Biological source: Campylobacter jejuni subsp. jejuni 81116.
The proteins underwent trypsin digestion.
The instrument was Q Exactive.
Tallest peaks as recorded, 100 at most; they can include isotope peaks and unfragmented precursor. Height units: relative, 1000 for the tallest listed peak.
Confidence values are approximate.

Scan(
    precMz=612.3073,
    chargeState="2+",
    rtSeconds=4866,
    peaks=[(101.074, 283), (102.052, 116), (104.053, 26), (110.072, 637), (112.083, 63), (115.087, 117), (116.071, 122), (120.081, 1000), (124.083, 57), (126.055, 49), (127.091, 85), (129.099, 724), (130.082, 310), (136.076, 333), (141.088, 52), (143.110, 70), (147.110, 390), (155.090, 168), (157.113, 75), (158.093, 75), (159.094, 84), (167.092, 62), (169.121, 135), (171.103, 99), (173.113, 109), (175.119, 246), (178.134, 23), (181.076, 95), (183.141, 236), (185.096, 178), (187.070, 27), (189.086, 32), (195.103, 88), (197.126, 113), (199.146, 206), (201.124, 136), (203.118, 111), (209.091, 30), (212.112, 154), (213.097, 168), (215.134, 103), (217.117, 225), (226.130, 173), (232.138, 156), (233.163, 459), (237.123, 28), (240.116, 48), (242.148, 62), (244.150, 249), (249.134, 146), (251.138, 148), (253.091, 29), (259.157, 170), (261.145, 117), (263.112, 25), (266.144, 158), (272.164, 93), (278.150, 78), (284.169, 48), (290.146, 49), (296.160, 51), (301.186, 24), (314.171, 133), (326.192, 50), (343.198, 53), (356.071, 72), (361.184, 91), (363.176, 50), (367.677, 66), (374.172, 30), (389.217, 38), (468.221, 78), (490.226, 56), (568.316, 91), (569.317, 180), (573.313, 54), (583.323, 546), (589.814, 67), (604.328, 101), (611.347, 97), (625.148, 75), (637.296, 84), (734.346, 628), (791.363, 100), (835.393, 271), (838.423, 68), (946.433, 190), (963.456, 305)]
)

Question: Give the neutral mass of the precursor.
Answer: Subtract 1.00728 from the m/z and multiply the result by 2: 1222.600 Da.

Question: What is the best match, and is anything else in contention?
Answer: FIQTPFEEGR (secure, 99%)

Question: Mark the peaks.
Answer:
imm. F: 120.081
y1-NH3+: 158.093
y1+: 175.119
y2+: 232.138
a2+: 233.163
IQT internal: 343.198
y3+: 361.184
y6++: 367.677
PFE internal: 374.172
b3+: 389.217
y4+: 490.226
y5+: 637.296
y6+: 734.346
y7+: 835.393
y8-NH3+: 946.433
y8+: 963.456

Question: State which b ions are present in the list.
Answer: b3.

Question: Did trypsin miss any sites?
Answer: No missed sites.

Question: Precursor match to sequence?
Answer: From the calculated m/z, 612.3064, an error of +1.5 ppm follows.

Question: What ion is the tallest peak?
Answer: The m/z 120.081 peak is imm. F, meaning the immonium ion of phenylalanine.